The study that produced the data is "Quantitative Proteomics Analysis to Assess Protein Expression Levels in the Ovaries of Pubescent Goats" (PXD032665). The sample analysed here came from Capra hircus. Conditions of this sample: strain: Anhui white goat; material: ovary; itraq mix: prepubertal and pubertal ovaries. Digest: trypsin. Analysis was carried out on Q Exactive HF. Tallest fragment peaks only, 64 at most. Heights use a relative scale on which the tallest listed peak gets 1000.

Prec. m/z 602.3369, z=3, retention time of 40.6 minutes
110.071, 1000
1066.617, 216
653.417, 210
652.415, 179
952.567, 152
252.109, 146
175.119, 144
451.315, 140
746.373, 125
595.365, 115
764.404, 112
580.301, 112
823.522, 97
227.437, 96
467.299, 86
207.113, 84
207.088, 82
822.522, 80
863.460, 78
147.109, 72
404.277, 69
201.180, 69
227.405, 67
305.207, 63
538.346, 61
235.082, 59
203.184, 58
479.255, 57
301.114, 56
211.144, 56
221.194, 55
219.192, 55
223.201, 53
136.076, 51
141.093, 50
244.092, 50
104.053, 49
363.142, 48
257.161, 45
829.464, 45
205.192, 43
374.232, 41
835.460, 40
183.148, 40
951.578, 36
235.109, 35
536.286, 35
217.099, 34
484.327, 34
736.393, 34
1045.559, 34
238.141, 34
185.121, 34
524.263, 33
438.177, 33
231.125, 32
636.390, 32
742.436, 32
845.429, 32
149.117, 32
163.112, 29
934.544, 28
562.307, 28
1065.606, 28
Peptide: [iTRAQ8plex]-C[Propionamide]TPSVISFGSK[iTRAQ8plex]
Probability correct: 90%
Modified residues: an iTRAQ 8-plex tag on the N-terminus, propionamide on C1 and an iTRAQ 8-plex tag on K11
Formula: C66[13C]14H133N19[15N]2O23S
Bond coverage: 8 of 10
Neutral mass: 1803.989 Da
Stretches of unproven order: P3-V5
Peak labels:
y1	451.315
y2	538.346
y3	595.365
y4	742.436
y5	829.464
b1	479.255
b2	580.301
b5	863.460
b4-H2O	746.373
b7-H2O	1045.559
a5	835.460